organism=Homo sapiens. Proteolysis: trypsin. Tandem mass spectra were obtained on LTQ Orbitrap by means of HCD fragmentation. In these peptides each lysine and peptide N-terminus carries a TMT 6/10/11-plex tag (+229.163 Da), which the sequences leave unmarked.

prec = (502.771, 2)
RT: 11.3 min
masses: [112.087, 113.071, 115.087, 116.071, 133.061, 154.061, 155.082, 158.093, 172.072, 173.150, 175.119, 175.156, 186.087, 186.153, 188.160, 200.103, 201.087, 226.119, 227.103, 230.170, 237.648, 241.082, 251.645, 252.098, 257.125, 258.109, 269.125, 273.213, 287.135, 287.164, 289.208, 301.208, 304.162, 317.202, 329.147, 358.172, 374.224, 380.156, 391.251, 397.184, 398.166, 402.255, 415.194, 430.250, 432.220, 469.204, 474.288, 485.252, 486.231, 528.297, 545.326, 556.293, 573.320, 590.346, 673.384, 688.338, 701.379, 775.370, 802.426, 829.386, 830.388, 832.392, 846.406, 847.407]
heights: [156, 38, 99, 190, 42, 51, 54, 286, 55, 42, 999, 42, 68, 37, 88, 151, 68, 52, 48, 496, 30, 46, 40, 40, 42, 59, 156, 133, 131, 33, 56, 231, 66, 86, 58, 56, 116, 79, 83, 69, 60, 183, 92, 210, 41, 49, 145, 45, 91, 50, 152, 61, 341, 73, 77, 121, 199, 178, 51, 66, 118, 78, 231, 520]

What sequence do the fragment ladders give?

Given a precursor m/z of 502.771 and a charge of 2+, the neutral mass equals 1003.527 Da.

Series: y; read from: C-terminus; start: water plus a proton (19.018):
y1 175.119: +156.101 = R
y2 304.162: +129.043 = E
y3 432.220: +128.058 = Q
y? 688.338: +256.118 = maybe Q + Q
The gap from the last y ion to the whole peptide (MH+) is 316.20, which corresponds to S with the terminal +229.16

With a proton (1.007) as the starting point, the b ladder from the N-terminus reads:
b1 317.202: +316.195 = S with the terminal +229.16
b2 374.224: +57.022 = G
b4 573.320: +199.096 = maybe A + Q; order not shown
b5 701.379: +128.059 = Q
Interval from the last b ion to the full peptide (MH+ less H2O): 285.15 = maybe E + R, or V + W; order not shown

Partial sequence: SG[gap 199.096]QER.

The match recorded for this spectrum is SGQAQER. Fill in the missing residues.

The gap of 199.096 is QA, calculated 199.096.
Total: 1003.525 Da calculated, 1003.527 Da from the precursor.

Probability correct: 95%
Interpreted peaks: 112.087 imm. R-NH3 | 158.093 y1-NH3 | 175.119 y1 | 230.170 tag ion | 257.125 int. GQA | 287.135 y2-NH3 | 289.208 a1 | 304.162 y2 | 317.202 b1 | 329.147 int. AQE | 374.224 b2 | 415.194 y3-NH3 | 432.220 y3 | 474.288 a3 | 485.252 b3-NH3 | 486.231 y4-NH3 | 545.326 a4 | 556.293 b4-NH3 | 573.320 b4 | 673.384 a5 | 688.338 y6 | 701.379 b5